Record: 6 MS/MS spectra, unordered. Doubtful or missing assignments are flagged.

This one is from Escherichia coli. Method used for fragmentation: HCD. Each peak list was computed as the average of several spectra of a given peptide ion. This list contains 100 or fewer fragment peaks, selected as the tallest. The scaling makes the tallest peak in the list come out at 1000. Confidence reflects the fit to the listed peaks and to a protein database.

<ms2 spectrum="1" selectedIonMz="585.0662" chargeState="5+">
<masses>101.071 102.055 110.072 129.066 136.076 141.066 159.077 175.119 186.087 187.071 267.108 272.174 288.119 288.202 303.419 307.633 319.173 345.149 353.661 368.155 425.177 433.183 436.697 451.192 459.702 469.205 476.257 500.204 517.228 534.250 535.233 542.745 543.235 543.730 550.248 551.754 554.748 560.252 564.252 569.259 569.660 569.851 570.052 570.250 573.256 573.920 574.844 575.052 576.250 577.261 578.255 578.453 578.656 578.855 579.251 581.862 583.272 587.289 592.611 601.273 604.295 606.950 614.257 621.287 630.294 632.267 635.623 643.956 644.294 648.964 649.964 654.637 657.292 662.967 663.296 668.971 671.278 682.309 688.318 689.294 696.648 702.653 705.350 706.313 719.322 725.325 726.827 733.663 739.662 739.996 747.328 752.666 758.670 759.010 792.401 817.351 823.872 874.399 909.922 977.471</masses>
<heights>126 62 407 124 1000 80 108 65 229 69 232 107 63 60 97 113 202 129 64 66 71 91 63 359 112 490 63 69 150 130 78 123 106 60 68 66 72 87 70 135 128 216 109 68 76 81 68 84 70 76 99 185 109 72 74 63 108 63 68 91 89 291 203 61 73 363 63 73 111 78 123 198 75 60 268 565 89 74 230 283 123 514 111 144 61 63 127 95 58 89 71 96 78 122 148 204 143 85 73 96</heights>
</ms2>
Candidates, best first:
1. HETTYGQTGEATGHGHSGHGQSTQRGSR (90%)
PTMs: none
Fragment ions: 101.071 imm. Q, 102.055 imm. E, 110.072 imm. H, 136.076 imm. Y, 175.119 y1+, 267.108 b2+, 288.119 int. TGE, 307.633 b5-H2O++, 319.173 y3+, 345.149 b6++, 368.155 b3+, 451.192 b4-H2O+, 459.702 b8++, 469.205 b4+, 543.730 b10-H2O++, 579.251 b11-H2O++, 614.257 b5-H2O+, 632.267 b5+, 671.278 b6-H2O+, 689.294 b6+, 739.996 b22+++, 817.351 b7+

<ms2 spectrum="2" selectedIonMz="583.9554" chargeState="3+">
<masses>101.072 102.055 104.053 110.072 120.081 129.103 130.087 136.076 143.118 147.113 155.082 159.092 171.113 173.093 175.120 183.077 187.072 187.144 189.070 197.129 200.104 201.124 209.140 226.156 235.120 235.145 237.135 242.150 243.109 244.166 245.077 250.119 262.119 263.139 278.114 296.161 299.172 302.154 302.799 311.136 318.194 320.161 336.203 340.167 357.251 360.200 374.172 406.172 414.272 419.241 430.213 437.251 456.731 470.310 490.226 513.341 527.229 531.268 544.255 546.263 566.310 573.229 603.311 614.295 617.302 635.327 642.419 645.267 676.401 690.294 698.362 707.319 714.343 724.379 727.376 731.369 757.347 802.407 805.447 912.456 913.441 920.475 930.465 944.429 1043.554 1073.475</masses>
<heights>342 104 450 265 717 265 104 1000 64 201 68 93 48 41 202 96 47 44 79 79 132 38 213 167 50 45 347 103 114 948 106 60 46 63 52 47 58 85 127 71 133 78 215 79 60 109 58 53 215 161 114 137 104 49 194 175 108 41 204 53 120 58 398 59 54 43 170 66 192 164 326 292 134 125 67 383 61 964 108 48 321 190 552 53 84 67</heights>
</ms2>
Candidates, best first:
1. HVVTFN[Deamidated]MDEYVGLPK (99%)
PTMs: deamidation on N6
Fragment ions: 102.055 imm. E, 104.053 imm. M, 110.072 imm. H, 120.081 imm. F, 129.103 y1-H2O+, 130.087 y1-NH3+, 136.076 imm. Y, 143.118 int. GL-CO, 147.113 y1+, 171.113 int. GL, 201.124 int. VT, 209.140 a2+, 226.156 y2-H2O+, 235.145 int. YV-CO, 237.135 b2+, 244.166 y2+, 245.077 int. DE, 263.139 int. YV, 318.194 b3-H2O+, 320.161 int. YVG, 336.203 b3+, 357.251 y3+, 414.272 y4+, 419.241 b4-H2O+, 437.251 b4+, 513.341 y5+, 566.310 b5-H2O+, 676.401 y6+, 805.447 y7+, 920.475 y8+

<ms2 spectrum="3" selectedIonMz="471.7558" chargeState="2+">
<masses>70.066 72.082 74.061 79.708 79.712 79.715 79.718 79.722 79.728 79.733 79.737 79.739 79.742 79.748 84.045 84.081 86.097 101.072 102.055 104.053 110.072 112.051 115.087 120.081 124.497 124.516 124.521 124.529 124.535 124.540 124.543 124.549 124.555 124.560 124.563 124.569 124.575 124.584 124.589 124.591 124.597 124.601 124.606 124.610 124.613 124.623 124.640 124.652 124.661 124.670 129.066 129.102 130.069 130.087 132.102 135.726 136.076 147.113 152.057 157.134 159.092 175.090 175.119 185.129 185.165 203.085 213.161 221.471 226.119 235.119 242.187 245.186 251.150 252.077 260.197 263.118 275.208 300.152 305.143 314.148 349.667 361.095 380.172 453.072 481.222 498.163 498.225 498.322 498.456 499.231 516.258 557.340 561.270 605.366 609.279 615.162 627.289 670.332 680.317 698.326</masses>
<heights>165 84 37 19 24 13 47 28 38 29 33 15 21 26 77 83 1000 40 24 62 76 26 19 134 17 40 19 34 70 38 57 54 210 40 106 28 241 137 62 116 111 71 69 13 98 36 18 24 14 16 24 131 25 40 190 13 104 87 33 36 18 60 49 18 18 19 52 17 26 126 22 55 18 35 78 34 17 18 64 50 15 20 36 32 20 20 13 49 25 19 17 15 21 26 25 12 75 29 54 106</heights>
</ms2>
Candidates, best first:
1. HPYTQALL (70%)
2. HPYTQALI (30%)
Fragment ions (first sequence): 70.066 imm. P, 74.061 imm. T, 84.045 imm. Q-NH3, 86.097 imm. L/I, 101.072 imm. Q, 110.072 imm. H, 132.102 y1+, 136.076 imm. Y, 235.119 b2+, 245.186 y2+, 305.143 b5-H2O++, 314.148 b5++, 349.667 b6++, 380.172 b3-H2O+, 481.222 b4-H2O+, 499.231 b4+, 561.270 int. PYTQA, 609.279 b5-H2O+, 627.289 b5+, 670.332 a6+, 680.317 b6-H2O+, 698.326 b6+

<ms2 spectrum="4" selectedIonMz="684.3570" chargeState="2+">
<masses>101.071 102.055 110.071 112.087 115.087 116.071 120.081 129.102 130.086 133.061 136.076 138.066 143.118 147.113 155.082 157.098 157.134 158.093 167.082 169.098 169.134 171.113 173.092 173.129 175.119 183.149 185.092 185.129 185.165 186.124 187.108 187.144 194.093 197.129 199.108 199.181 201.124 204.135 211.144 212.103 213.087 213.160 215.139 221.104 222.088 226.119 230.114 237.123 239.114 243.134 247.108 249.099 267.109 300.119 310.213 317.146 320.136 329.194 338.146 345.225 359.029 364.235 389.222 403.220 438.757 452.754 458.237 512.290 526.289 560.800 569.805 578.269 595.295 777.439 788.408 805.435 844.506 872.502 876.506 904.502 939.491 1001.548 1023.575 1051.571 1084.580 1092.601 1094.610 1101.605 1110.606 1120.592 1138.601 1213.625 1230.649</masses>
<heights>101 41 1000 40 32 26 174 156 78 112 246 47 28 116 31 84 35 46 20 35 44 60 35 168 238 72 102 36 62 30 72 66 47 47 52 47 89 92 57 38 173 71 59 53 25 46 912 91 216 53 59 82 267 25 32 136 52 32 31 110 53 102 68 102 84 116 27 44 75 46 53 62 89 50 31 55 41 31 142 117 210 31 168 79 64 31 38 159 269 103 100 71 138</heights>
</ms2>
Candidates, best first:
1. HEATRPLVFSPN (99%)
PTMs: none
Fragment ions: 102.055 imm. E, 110.071 imm. H, 112.087 imm. R-NH3, 120.081 imm. F, 133.061 y1+, 155.082 int. AT-H2O, 157.098 int. SP-CO, 167.082 int. SP-H2O, 173.092 int. AT, 183.149 int. PL-CO, 185.092 int. SP, 185.165 int. LV-CO, 211.144 int. PL, 212.103 y2-H2O+, 213.087 y2-NH3+, 213.160 int. LV, 230.114 y2+, 239.114 a2+, 249.099 b2-H2O+, 267.109 b2+, 300.119 y3-NH3+, 310.213 int. PLV, 317.146 y3+, 320.136 b3-H2O+, 329.194 int. ATR, 338.146 b3+, 403.220 b7++, 452.754 b8++, 458.237 int. EATR, 526.289 b9++, 560.800 b10-H2O++, 569.805 b10++, 578.269 b5-NH3+, 595.295 b5+, 777.439 a7+, 788.408 b7-NH3+, 805.435 b7+, 876.506 a8+, 904.502 b8+, 1023.575 a9+, 1051.571 b9+, 1084.580 y10-NH3+, 1101.605 y10+, 1110.606 a10+, 1120.592 b10-H2O+, 1138.601 b10+, 1213.625 y11-NH3+, 1230.649 y11+

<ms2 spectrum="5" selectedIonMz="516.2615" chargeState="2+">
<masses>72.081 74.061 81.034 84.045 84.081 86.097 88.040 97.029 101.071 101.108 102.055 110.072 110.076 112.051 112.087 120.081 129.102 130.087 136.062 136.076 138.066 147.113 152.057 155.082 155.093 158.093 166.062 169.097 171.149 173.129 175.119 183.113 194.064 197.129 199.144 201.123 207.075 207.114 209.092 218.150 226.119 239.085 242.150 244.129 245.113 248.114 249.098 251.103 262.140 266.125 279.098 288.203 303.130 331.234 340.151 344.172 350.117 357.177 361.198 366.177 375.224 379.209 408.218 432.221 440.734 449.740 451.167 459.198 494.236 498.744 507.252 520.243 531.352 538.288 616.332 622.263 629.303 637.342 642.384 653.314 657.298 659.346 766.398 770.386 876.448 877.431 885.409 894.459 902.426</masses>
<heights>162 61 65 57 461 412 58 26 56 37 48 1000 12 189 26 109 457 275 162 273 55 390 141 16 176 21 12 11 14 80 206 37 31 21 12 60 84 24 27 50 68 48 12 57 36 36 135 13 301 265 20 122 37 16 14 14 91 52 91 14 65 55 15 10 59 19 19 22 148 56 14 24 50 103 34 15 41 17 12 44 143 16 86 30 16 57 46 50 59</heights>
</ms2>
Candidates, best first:
1. HQIDYLDK (99%)
PTMs: none
Fragment ions: 84.045 imm. Q-NH3, 84.081 imm. K-NH3, 86.097 imm. L/I, 88.040 imm. D, 101.071 imm. Q, 101.108 imm. K, 110.072 imm. H, 129.102 y1-H2O+, 130.087 y1-NH3+, 136.076 imm. Y, 147.113 y1+, 242.150 int. QI, 244.129 y2-H2O+, 245.113 y2-NH3+, 248.114 b2-H2O+, 249.098 b2-NH3+, 251.103 int. DY-CO, 262.140 y2+, 266.125 b2+, 279.098 int. DY, 357.177 int. QID, 361.198 b3-H2O+, 375.224 y3+, 379.209 b3+, 494.236 b4+, 507.252 p-H2O++, 520.243 int. QIDY, 538.288 y4+, 629.303 a5+, 653.314 y5+, 657.298 b5+, 766.398 y6+, 770.386 b6+, 876.448 y7-H2O+, 877.431 y7-NH3+, 885.409 b7+, 894.459 y7+

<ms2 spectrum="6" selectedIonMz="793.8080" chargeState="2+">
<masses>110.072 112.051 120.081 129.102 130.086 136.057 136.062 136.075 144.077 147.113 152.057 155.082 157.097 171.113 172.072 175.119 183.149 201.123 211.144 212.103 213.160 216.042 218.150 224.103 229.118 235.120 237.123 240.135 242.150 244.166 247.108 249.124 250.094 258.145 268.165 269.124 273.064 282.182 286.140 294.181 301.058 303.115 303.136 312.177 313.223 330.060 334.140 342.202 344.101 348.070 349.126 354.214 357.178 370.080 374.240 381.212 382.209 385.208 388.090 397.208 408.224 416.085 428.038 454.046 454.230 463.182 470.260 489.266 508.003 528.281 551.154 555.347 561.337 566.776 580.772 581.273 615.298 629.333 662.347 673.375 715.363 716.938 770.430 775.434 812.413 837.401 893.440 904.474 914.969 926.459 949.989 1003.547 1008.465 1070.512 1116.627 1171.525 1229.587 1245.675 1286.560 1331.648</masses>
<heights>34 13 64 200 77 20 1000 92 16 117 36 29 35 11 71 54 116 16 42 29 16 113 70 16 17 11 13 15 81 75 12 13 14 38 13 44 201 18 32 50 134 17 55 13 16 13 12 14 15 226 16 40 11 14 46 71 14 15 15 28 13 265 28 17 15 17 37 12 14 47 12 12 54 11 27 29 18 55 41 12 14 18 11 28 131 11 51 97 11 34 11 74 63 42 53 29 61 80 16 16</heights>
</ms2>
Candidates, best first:
1. GY[Phospho]DYDTYTFYAK (99%)
PTMs: phosphorylation on Y2
Fragment ions: 120.081 imm. F, 129.102 y1-H2O+, 130.086 y1-NH3+, 136.075 imm. Y, 147.113 y1+, 201.123 y2-NH3+, 216.042 imm. Y(ph), 218.150 y2+, 273.064 a2+, 301.058 b2+, 381.212 y3+, 382.209 y3+ M+1, 388.090 a3+, 416.085 b3+, 528.281 y4+, 629.333 y5+, 893.440 y7+, 1008.465 y8+, 1171.525 y9+, 1286.560 y10+